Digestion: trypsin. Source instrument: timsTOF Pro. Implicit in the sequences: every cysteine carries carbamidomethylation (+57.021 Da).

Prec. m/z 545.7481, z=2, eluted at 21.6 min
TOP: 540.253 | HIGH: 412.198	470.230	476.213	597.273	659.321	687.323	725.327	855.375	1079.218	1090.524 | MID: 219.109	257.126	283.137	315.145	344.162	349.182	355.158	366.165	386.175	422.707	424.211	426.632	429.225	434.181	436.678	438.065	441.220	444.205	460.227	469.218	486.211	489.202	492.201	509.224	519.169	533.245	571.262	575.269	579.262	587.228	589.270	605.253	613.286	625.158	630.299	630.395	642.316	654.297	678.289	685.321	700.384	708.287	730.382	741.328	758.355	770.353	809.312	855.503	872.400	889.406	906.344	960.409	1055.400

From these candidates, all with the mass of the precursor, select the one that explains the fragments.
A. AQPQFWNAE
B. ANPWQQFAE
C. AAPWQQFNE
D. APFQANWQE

ANPWQQFAE, labeled B.

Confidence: high
Interpreted peaks:
ion	m/z
b3	283.14
y3	366.17
internal PWQ	412.20
a4	441.22
b4	469.22
y4-H2O	476.21
internal PWQQ	540.25
b5-H2O	579.26
b5	597.27
y5-NH3	605.25
internal PWQQF	687.32
b6	725.33
internal PWQQFA	758.36
b7-NH3	855.38
b7	872.40